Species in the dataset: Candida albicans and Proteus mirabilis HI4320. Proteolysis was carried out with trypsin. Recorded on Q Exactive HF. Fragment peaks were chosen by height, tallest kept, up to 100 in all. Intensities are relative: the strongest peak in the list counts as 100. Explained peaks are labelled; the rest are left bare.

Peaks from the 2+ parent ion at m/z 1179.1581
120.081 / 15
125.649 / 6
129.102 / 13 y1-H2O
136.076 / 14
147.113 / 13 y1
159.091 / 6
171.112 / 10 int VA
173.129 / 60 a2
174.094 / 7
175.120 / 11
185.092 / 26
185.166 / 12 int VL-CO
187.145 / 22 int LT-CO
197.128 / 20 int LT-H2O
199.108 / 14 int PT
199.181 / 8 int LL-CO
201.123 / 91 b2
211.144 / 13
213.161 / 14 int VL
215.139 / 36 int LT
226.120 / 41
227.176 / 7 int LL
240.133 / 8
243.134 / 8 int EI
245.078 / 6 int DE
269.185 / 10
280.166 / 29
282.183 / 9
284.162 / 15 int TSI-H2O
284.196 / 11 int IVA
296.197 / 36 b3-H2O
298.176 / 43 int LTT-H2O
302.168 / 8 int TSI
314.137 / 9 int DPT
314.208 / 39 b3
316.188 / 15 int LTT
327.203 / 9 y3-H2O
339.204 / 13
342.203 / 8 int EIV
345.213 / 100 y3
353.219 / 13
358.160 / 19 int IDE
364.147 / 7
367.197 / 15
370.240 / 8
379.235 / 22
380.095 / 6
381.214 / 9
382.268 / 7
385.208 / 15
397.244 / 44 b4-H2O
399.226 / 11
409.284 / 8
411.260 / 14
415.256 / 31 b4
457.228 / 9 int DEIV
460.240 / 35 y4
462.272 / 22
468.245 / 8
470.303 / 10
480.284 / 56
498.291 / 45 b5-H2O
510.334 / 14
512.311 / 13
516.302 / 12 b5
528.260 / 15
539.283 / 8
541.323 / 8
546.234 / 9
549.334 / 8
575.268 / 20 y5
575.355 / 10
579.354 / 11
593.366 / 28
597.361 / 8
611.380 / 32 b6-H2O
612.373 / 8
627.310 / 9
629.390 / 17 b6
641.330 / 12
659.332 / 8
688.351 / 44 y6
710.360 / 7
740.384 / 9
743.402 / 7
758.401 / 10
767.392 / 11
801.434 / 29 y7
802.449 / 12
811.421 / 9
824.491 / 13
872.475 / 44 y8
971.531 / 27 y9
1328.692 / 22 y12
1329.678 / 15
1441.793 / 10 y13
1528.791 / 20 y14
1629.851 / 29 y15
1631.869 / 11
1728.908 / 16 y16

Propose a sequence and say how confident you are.
TVLTTLVTSIDEIVALLDDPTK, probability 0.99

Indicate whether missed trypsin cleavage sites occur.
None present.